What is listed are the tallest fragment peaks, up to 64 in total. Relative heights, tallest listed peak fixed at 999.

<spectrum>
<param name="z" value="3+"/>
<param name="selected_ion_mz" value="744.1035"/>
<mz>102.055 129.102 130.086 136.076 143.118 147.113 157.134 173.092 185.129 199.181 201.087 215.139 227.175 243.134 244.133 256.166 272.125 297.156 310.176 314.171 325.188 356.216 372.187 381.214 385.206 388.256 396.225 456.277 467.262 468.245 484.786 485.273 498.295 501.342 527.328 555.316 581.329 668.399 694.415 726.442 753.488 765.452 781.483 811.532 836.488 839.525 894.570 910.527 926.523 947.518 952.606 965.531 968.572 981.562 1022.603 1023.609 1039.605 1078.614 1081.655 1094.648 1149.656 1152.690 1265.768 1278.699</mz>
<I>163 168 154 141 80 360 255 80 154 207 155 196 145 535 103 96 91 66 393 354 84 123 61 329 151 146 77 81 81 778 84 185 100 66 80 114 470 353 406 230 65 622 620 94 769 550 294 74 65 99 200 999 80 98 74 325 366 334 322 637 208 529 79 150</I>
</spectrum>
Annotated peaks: no assignments
Top hit: no confident match
Observed mass: 2229.289 Da

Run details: organism=Bacillus subtilis subsp. subtilis str. 168. Experimental condition: strain: 168. Enzyme: trypsin. Acquired on Q Exactive.